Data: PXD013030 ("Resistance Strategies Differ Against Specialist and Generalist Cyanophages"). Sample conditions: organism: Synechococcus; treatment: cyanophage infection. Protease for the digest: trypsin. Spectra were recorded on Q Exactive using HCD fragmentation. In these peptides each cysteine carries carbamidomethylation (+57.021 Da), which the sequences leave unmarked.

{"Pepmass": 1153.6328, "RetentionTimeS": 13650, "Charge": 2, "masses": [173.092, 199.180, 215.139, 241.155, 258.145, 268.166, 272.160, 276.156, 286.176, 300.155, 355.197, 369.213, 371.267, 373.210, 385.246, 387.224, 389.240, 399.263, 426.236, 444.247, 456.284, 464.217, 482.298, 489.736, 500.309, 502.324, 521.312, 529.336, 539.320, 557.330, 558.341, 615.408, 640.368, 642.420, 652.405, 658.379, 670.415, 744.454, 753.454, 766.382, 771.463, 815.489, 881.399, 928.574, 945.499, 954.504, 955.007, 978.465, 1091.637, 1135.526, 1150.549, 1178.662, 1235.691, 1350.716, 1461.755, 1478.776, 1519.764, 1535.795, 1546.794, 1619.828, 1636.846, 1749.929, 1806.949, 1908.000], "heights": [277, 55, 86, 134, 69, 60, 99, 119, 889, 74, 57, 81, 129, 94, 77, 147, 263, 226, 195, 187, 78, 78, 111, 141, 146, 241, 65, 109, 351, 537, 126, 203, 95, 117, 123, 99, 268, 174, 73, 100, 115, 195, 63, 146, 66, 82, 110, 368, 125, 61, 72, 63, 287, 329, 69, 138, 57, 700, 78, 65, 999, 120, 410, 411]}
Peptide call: TALITGITGQDGSYLAELLLEK
Posterior probability: 0.99
Modifications: none | Formula: C103H172N24O35 | Theoretical neutral mass: 2305.2417 Da | Explained intensity: 79% | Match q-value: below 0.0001
Interpreted peaks: b(2) (173.09) | int IT (215.14) | y(2)-H2O (258.15) | b(3)-H2O (268.17) | int ITG (272.16) | y(2) (276.16) | b(3) (286.18) | a(4) (371.27) | int TGIT (373.21) | int LITG (385.25) | y(3) (389.24) | b(4) (399.26) | b(5)-H2O (482.30) | b(5) (500.31) | y(4) (502.32) | a(6) (529.34) | b(6)-H2O (539.32) | b(6) (557.33) | y(5) (615.41) | a(7) (642.42) | b(7)-H2O (652.41) | b(7) (670.42) | y(6) (744.45) | b(8)-H2O (753.45) | b(8) (771.46) | y(7) (815.49) | y(8) (928.57) | y(18)-H2O²⁺ (945.50) | y(18)²⁺ (954.50) | y(18)²⁺ 13C (955.01) | y(9) (1091.64) | y(10) (1178.66) | y(11) (1235.69) | y(12) (1350.72) | y(13)-NH3 (1461.76) | y(13) (1478.78) | y(14) (1535.80) | y(15)-NH3 (1619.83) | y(15) (1636.85) | y(16) (1749.93) | y(17) (1806.95) | y(18) (1908.00)